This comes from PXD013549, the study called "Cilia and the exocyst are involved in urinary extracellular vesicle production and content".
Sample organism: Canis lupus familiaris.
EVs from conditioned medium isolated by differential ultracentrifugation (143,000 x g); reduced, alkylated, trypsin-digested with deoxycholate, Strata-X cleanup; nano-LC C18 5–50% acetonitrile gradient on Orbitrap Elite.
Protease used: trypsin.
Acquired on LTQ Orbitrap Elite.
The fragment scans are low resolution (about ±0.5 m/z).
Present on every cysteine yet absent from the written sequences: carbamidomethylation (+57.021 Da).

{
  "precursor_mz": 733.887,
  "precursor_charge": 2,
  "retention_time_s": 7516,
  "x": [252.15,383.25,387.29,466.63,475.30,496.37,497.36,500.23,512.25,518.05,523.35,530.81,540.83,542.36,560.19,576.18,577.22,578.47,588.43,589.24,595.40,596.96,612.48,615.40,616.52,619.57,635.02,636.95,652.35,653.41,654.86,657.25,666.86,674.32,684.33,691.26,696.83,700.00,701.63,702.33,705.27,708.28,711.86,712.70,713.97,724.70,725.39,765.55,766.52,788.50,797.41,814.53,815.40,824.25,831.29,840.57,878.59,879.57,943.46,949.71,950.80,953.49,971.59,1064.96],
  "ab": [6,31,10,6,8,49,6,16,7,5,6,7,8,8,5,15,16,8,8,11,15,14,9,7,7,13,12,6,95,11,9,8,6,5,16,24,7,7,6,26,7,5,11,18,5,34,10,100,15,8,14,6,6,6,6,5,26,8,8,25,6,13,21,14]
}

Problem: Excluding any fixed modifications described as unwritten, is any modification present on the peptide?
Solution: The answer is no.

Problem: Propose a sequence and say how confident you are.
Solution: GTDEDAIIGVLAHR
Probability correct: 0.99
Competing matches: none

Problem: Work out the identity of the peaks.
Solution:
- y(3), 383.25
- y(4), 496.37
- y(4) iso1, 497.36
- b(5)-18, 500.23
- b(6), 589.24
- y(5), 595.40
- y(6), 652.35
- y(6) iso1, 653.41
- y(12)(2+), 654.86
- a(7), 674.32
- b(7)-18, 684.33
- b(7), 702.33
- p-18(2+), 724.70
- y(7), 765.55
- y(7) iso1, 766.52
- b(8)-18, 797.41
- b(8), 815.40
- y(8), 878.59
- y(8) iso1, 879.57
- y(9), 949.71
- y(9) iso1, 950.80
- b(10)-18, 953.49
- b(10), 971.59